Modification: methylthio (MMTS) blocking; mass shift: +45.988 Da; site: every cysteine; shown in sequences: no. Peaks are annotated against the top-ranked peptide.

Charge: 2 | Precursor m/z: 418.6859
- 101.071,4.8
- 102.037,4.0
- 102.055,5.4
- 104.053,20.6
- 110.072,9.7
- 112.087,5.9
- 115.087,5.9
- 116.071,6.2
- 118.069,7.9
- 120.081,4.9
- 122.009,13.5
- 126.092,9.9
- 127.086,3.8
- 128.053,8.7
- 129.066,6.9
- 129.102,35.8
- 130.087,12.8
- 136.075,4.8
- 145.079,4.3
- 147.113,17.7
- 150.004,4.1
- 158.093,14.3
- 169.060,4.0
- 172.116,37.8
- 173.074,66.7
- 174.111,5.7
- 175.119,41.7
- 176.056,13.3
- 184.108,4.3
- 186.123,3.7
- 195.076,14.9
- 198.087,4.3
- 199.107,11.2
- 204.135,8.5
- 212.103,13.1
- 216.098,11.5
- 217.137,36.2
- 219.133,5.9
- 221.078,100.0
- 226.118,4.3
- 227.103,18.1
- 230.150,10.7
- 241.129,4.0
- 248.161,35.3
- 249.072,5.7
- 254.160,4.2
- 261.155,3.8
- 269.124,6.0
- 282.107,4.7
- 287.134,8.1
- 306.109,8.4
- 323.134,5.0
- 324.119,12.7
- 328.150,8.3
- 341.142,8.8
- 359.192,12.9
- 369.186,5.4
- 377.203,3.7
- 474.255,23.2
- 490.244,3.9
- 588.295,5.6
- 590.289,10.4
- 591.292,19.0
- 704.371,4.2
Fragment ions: [(221.078, "a2"), (129.102, "y1-H2O"), (248.161, "y2"), (474.255, "y4"), (147.113, "y1"), (122.009, "a1"), (359.192, "y3-H2O"), (130.087, "y1-NH3"), (230.150, "y2-H2O"), (328.150, "PET internal"), (249.072, "b2"), (588.295, "y5"), (102.055, "immonium E"), (377.203, "y3")]
Top hit: CVNPETK - confident, 99%
Modifications: only the fixed ones
Error: +0.5 ppm
Species: Homo sapiens
Order not shown by the fragments: C1-V2

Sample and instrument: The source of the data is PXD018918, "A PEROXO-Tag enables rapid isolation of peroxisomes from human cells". This one is from Homo sapiens. Experimental condition: strain: HEK293T; material: whole-cell lysate; extract: none (whole-cell digest); pool: Control-PEROXO and HA-PEROXO cells combined, high pH fractionated. Protease used: trypsin. Instrument: Q Exactive HF-X.